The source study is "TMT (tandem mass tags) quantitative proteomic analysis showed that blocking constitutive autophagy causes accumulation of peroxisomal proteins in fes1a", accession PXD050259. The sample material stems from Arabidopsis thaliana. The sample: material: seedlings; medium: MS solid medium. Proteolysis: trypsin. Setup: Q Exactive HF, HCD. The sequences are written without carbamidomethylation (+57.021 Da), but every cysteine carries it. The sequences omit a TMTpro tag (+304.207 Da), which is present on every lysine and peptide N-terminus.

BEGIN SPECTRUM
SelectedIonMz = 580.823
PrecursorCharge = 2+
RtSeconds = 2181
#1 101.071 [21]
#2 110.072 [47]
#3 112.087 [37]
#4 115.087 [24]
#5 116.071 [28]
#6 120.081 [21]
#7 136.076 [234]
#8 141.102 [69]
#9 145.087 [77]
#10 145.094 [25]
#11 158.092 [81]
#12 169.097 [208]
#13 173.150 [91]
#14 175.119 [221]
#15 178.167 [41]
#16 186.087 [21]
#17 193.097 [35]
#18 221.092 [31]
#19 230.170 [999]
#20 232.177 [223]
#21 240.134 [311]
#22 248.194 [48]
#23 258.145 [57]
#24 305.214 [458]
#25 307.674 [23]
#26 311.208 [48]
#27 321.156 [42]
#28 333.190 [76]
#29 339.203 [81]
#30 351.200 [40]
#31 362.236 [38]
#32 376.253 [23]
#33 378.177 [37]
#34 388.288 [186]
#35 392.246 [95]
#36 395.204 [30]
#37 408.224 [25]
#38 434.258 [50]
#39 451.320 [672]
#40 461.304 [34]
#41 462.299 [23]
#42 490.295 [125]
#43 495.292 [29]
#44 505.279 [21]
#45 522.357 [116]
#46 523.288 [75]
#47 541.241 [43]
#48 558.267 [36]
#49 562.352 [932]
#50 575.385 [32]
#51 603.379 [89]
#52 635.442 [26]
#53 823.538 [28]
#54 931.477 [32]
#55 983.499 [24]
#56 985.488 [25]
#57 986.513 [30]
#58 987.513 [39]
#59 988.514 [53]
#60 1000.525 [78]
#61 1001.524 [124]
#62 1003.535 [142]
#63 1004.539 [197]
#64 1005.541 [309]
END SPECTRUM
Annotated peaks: {"imm Q": 101.071, "imm R-17": 112.087, "imm Y": 136.076, "y1-17": 158.092, "y1": 175.119, "whole tag": 305.214, "y2-17": 321.156, "b1": 362.236, "y3-17": 378.177, "y3": 395.204, "a2": 462.299, "b2": 490.295, "y4-17": 541.241, "y4": 558.267, "a3": 575.385, "b3": 603.379}
Best candidate: GQIYGYR
Conf.: 0.90
Close rivals: none in contention
PTMs: only the fixed ones
Calculated monoisotopic mass: 1159.6310 Da
Explained intensity: 21%
Cleavages seen: 5 of 6
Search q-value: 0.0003
Residues the ladder does not order: G5-Y6